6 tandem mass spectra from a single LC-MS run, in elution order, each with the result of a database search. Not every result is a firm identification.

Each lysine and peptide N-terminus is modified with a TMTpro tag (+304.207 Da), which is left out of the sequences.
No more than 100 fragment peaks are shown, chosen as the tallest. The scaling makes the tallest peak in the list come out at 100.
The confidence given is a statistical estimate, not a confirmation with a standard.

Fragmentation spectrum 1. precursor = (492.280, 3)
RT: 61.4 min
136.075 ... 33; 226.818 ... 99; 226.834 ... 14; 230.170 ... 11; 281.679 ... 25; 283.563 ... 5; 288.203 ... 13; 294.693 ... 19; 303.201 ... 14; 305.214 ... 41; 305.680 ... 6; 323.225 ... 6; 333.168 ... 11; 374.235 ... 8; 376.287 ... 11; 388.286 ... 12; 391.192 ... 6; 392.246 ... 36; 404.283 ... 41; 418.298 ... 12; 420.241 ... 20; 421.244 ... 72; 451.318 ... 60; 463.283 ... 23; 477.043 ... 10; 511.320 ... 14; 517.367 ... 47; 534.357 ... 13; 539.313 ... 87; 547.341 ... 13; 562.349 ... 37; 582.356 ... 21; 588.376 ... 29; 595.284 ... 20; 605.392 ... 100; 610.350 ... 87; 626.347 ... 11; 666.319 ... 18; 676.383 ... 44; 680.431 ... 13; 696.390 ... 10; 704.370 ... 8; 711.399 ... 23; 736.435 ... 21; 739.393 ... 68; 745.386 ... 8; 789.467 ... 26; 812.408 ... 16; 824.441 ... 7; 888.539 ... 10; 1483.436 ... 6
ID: SFAEMAT(-18.01)K
Confidence in the match: 90%
Modified residues: dehydration on T7 | Molecular formula: C54[13C]14H109N11[15N]4O18S
Ion assignments:
m/z 303.20: y3^2
m/z 305.21: whole tag
m/z 392.25: b1
m/z 451.32: y1
m/z 511.32: a2
m/z 534.36: y2
m/z 539.31: b2
m/z 582.36: a3
m/z 605.39: y3
m/z 610.35: b3
m/z 711.40: a4
m/z 736.44: y4
m/z 739.39: b4

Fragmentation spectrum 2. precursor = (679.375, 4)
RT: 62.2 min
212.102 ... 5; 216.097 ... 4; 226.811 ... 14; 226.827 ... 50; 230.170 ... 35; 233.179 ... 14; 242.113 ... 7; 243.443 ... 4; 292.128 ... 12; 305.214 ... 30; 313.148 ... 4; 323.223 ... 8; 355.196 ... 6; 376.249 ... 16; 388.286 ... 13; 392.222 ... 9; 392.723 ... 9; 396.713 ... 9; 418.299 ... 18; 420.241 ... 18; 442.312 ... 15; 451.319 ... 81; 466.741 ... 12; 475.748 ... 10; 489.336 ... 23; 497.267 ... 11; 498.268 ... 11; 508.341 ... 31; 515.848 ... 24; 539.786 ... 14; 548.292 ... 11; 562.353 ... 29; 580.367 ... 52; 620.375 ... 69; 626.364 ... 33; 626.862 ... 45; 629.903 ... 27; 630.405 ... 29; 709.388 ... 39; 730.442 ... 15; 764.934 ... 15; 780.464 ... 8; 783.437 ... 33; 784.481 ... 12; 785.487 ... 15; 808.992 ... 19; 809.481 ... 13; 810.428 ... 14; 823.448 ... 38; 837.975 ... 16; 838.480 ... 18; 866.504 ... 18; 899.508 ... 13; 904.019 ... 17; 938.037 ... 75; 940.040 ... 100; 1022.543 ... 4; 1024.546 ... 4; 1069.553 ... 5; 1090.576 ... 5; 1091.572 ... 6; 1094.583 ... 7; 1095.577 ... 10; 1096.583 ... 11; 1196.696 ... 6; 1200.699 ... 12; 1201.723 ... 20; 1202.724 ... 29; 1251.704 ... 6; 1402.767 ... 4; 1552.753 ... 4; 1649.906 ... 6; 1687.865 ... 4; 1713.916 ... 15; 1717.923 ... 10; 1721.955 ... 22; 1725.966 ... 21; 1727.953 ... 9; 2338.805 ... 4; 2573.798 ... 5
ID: LSGM(+15.99)TGTADTEAVEFKK selected as M+1
Confidence in the match: 90%
Modified residues: oxidation on M4 | Molecular formula: C100[13C]21H200N22[15N]6O38S
Ion assignments:
m/z 305.21: whole tag
m/z 418.30: b1
m/z 442.31: y2^2
m/z 451.32: y1
m/z 515.85: y3^2
m/z 562.35: b3
m/z 580.37: y4^2
m/z 629.90: y5^2
m/z 630.41: y5^2 iso1
m/z 709.39: b4
m/z 780.46: y8^2
m/z 810.43: b5
m/z 837.98: y9^2
m/z 838.48: y9^2 iso1
m/z 1096.58: y15-NH3^2
m/z 1727.95: y10-H2O

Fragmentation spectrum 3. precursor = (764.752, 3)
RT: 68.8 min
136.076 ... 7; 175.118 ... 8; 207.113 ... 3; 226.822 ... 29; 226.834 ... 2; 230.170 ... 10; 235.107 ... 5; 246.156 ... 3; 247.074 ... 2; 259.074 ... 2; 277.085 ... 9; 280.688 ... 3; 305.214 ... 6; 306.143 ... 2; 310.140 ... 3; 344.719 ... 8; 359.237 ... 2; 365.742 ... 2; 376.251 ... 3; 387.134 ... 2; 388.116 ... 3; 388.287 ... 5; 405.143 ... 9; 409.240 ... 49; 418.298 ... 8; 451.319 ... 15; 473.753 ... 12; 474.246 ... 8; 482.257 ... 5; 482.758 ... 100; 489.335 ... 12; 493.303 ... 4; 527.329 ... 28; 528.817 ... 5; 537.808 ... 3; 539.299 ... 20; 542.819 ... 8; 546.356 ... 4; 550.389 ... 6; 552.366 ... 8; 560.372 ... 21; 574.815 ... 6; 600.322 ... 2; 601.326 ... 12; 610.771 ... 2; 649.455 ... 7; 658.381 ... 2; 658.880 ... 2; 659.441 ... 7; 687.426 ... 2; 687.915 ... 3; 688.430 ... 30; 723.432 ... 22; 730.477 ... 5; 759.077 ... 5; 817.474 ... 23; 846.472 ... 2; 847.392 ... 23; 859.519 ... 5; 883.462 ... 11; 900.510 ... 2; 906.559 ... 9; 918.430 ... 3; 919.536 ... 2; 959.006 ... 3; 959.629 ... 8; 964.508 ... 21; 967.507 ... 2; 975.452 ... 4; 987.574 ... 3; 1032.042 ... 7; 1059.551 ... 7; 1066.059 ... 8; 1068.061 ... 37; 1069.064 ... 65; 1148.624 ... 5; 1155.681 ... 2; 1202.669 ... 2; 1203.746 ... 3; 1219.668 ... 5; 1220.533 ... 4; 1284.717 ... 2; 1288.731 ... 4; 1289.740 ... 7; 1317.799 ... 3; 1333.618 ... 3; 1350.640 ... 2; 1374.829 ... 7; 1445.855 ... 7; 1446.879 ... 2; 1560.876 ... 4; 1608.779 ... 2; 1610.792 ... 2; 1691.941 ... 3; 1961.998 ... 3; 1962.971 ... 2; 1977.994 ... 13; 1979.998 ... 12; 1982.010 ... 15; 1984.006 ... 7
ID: AD(-18.01)GAMDAGNMLKPALAR
Confidence in the match: 85%
Modified residues: dehydration on D2 | Molecular formula: C86[13C]14H168N24[15N]4O28S2
Ion assignments:
m/z 175.12: y1
m/z 246.16: y2
m/z 305.21: whole tag
m/z 359.24: y3
m/z 376.25: b1
m/z 527.33: y5
m/z 601.33: b4
m/z 687.92: y10^2
m/z 723.43: y11^2
m/z 759.08: p-NH3^3
m/z 846.47: y13^2
m/z 847.39: b6
m/z 883.46: b12^2
m/z 918.43: b7
m/z 959.01: y16^2
m/z 959.63: y6
m/z 967.51: b14^2
m/z 975.45: b8
m/z 1203.75: y8
m/z 1220.53: b10
m/z 1317.80: y9
m/z 1333.62: b11
m/z 1374.83: y10
m/z 1445.86: y11
m/z 1560.88: y12

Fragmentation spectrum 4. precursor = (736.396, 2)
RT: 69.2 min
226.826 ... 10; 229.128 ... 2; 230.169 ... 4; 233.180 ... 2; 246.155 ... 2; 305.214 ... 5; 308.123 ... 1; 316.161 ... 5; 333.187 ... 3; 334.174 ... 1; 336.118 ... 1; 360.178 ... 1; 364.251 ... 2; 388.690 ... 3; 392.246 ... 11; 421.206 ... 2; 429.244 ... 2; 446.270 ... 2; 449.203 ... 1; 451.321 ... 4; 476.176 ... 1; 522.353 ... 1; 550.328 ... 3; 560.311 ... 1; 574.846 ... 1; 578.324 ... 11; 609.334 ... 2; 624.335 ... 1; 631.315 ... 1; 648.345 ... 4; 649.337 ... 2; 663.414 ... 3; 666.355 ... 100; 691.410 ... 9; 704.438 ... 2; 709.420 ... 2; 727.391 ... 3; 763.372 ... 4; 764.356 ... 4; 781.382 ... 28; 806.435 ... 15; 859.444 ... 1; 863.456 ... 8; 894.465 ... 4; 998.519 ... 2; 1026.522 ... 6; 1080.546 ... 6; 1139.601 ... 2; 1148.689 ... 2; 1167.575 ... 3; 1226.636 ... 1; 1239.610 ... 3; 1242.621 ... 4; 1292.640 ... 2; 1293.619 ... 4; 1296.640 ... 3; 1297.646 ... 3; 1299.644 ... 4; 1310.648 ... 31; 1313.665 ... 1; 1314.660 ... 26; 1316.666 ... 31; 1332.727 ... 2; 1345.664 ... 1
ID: SWIN(+0.98)GYLSAR
Confidence in the match: 99%
Modified residues: deamidation on N4 | Molecular formula: C61[13C]7H103N15[15N]2O19
Ion assignments:
m/z 229.13: y2-NH3
m/z 246.16: y2
m/z 305.21: whole tag
m/z 316.16: y3-NH3
m/z 333.19: y3
m/z 334.17: int. GYL
m/z 336.12: int. N(+0.98)GY
m/z 364.25: a1
m/z 392.25: b1
m/z 421.21: int. GYLS
m/z 429.24: y4-NH3
m/z 446.27: y4
m/z 449.20: int. IN(+0.98)GY
m/z 550.33: a2
m/z 560.31: b2-H2O
m/z 578.32: b2
m/z 609.33: y5
m/z 648.35: y6-H2O
m/z 663.41: a3
m/z 666.36: y6
m/z 691.41: b3
m/z 727.39: p-H2O^2
m/z 763.37: y7-H2O
m/z 764.36: y7-NH3
m/z 781.38: y7
m/z 806.44: b4
m/z 863.46: b5
m/z 894.47: y8
m/z 998.52: a6
m/z 1026.52: b6
m/z 1080.55: y9
m/z 1139.60: b7
m/z 1226.64: b8

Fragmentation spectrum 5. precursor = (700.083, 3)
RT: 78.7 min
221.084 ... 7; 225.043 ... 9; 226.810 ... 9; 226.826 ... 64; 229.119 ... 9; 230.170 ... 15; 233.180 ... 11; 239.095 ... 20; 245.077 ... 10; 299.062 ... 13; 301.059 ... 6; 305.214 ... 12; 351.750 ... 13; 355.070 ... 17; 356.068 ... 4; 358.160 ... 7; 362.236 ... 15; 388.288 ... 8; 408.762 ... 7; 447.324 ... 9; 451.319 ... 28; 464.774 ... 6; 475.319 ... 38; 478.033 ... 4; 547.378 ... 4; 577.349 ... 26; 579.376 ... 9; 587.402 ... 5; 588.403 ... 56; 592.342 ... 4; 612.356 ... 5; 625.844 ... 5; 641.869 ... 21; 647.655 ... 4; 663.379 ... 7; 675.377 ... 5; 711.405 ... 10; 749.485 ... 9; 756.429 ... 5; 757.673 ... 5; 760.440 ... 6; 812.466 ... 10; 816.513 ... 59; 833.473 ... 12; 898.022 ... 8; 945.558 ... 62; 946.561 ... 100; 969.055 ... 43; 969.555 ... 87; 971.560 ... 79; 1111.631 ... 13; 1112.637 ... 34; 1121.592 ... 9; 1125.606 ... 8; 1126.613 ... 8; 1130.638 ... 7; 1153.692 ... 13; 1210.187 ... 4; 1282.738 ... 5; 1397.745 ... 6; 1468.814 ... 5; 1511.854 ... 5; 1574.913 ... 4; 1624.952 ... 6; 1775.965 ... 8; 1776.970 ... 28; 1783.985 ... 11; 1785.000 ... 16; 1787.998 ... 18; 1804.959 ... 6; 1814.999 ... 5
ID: none found

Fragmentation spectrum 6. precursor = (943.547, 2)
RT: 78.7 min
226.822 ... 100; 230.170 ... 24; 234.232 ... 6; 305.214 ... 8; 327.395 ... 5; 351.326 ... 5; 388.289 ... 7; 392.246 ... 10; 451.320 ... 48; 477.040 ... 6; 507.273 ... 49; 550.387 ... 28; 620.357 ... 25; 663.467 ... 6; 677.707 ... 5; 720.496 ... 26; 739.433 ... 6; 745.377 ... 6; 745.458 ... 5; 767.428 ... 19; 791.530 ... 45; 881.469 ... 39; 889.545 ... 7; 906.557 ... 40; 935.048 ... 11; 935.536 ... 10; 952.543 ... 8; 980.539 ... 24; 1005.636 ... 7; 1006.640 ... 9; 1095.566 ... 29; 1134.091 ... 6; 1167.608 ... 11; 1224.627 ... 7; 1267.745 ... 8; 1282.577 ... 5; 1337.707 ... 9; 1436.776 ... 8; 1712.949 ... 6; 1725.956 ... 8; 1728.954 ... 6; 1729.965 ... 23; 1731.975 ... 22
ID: SDLFNVN(+0.98)AGIVK
Confidence in the match: 99%
Modified residues: deamidation on N7 | Molecular formula: C73[13C]14H142N16[15N]4O25
Ion assignments:
m/z 305.21: whole tag
m/z 392.25: b1
m/z 451.32: y1
m/z 507.27: b2
m/z 550.39: y2
m/z 620.36: b3
m/z 663.47: y3
m/z 720.50: y4
m/z 739.43: a4
m/z 767.43: b4
m/z 791.53: y5
m/z 881.47: b5
m/z 906.56: y6
m/z 952.54: a6
m/z 980.54: b6
m/z 1005.64: y7
m/z 1006.64: y7 iso1
m/z 1095.57: b7

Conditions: Protein digestion was performed with trypsin. These spectra were measured on Orbitrap Fusion Lumos.